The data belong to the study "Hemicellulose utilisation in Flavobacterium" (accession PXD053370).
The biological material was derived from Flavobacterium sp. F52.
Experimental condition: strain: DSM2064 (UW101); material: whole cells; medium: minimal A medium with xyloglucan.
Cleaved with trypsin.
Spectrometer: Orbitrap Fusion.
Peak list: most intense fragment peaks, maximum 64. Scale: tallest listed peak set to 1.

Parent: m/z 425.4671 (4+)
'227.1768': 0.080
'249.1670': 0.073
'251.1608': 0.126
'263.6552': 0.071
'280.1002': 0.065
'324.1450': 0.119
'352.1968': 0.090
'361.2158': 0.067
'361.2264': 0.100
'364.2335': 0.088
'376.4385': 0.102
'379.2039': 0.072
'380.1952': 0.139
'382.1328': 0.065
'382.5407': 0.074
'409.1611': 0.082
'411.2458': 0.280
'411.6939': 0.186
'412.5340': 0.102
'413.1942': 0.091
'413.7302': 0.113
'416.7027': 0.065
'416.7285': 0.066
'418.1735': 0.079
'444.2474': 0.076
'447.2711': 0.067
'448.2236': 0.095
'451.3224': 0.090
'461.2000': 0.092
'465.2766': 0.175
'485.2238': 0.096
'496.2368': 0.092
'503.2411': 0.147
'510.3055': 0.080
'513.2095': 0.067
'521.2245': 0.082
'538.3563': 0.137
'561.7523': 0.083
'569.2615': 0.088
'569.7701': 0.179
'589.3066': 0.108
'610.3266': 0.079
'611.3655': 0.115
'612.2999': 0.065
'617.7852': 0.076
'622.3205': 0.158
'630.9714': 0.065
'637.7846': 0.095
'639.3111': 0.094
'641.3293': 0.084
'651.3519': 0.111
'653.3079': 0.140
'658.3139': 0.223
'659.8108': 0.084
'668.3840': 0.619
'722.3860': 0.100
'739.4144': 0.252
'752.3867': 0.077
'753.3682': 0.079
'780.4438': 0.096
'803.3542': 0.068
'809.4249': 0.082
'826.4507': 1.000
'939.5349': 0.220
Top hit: IHITPNEVHHWGMK (fairly high, 90%)
PTMs: none | Molecular formula: C77H115N23O19S | Calculated monoisotopic mass: 1697.8460 Da | Share of listed intensity explained: 12% | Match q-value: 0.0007 | Residues whose order the peaks leave open: I1-I3, N6-H9, H10-K14
Peak labels:
| m/z | ion |
|---|---|
| 658.3139 | y5 |
| 569.2615 | y9++ |
| 617.7852 | y10++ |
| 364.2335 | b3 |
| 465.2766 | b4 |
| 503.2411 | y8-H2O++ |
| 659.8108 | y11-NH3++ |
| 447.2711 | b4-H2O |